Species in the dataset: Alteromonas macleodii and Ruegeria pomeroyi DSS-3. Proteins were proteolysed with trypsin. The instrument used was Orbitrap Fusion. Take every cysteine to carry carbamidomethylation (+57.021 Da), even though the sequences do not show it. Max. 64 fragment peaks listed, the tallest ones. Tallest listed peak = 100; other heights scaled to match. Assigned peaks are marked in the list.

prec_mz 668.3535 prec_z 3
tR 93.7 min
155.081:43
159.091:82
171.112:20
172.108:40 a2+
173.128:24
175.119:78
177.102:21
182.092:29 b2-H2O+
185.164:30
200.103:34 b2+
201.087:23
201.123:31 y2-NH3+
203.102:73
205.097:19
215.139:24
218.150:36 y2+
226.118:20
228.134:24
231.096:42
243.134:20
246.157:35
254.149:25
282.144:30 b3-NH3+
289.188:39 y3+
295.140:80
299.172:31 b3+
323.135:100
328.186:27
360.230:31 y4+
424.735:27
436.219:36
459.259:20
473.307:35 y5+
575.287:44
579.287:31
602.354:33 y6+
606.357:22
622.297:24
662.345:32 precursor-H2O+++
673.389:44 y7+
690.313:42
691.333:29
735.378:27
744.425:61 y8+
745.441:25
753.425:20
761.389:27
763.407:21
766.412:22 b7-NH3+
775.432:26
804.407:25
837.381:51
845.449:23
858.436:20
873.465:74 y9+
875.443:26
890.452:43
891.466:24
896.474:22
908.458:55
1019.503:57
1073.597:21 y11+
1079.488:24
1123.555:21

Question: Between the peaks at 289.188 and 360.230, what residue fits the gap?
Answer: The two peaks differ by 71.042; this matches alanine (A), residue mass 71.037.

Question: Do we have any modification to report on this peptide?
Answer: Yes. To report: oxidation on M8.

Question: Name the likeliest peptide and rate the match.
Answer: QAVQDKLM(+15.99)SLEAAELAAAK (very strong, 99%)